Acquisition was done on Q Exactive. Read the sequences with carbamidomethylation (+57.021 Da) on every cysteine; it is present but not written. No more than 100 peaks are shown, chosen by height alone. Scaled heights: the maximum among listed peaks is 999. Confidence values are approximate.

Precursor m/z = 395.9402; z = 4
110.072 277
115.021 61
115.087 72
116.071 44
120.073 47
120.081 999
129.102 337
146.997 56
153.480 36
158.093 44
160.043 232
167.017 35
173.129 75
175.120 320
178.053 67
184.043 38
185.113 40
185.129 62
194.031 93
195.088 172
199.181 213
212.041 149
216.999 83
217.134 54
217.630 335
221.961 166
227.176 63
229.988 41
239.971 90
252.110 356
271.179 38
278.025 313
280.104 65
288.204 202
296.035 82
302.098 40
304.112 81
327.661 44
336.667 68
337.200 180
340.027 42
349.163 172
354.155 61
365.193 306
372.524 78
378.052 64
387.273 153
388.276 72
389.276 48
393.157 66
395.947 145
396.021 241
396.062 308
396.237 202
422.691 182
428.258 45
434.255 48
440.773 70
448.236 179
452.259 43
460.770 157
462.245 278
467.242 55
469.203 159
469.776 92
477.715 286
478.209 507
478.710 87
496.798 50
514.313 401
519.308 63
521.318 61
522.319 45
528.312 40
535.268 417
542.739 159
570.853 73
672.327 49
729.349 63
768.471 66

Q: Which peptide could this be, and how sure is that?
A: GHGIPFQDGHSCLR (0.99)

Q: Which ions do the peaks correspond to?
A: immonium F (120.081), y8-NH3++ (478.209), y4 (535.268), b3 (252.110), y1 (175.120), b4 (365.193), y8-H2O++ (477.715), b5 (462.245), immonium H (110.072), y2 (288.204), y7++ (422.691), a4 (337.200), y3 (448.236), b2 (195.088), parent++++ (395.947), y8-NH3++ iso1 (478.710), y5++ (336.667), y6 (729.349), y5 (672.327), a5 (434.255), y1-NH3 (158.093), y5-H2O++ (327.661), y2-NH3 (271.179)

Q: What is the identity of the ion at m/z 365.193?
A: For m/z 365.193, the assignment is b4: the first 4 residues (GHGI), charge 1+.

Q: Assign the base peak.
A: m/z 120.081 corresponds to immonium F, i.e. the immonium ion of phenylalanine.

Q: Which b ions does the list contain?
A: b2, b3, b4 and b5.